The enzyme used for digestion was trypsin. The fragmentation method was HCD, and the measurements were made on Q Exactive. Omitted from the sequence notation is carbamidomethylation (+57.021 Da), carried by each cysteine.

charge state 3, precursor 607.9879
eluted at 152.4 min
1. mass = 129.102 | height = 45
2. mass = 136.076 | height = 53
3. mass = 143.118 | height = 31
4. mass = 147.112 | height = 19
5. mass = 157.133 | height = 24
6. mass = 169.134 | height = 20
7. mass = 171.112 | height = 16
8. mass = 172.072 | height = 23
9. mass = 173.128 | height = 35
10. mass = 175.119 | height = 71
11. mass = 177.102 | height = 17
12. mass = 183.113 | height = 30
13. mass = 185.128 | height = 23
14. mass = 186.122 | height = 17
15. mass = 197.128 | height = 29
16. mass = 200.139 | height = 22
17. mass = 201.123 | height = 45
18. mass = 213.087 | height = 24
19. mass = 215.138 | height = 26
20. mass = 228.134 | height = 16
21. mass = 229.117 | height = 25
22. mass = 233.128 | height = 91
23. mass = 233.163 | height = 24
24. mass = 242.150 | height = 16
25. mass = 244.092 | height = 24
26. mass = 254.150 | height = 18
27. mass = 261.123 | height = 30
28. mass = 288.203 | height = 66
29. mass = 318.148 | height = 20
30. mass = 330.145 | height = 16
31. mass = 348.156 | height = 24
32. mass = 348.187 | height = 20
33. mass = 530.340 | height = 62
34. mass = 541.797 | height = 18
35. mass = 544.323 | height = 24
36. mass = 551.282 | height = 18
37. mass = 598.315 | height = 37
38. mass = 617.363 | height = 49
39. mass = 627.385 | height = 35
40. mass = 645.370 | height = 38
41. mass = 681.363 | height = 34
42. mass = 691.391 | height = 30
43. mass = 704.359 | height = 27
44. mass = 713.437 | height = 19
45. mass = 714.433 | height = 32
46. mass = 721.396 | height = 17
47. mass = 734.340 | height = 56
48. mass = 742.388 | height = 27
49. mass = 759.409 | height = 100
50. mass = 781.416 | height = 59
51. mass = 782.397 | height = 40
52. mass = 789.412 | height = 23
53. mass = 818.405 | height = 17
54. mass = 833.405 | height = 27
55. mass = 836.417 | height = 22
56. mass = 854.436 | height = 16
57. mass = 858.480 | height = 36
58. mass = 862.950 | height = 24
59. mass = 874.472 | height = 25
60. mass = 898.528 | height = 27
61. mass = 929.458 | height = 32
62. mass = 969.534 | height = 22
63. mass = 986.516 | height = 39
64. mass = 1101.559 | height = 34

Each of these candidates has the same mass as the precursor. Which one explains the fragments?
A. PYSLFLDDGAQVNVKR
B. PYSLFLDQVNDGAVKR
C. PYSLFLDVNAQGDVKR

Option B.

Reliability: almost certain
Identified fragments:
175.12  y1
530.34  y5
645.37  y6
759.41  y7
858.48  y8
1101.56  y10
551.28  y10++
681.36  y12++
781.42  y14++
862.95  y15++
261.12  b2
348.16  b3
721.40  b6
836.42  b7
742.39  y7-NH3
854.44  y15-NH3++
330.15  b3-H2O
818.41  b7-H2O
233.13  a2
228.13  GAV internal
244.09  DGA internal
136.08  imm(Y)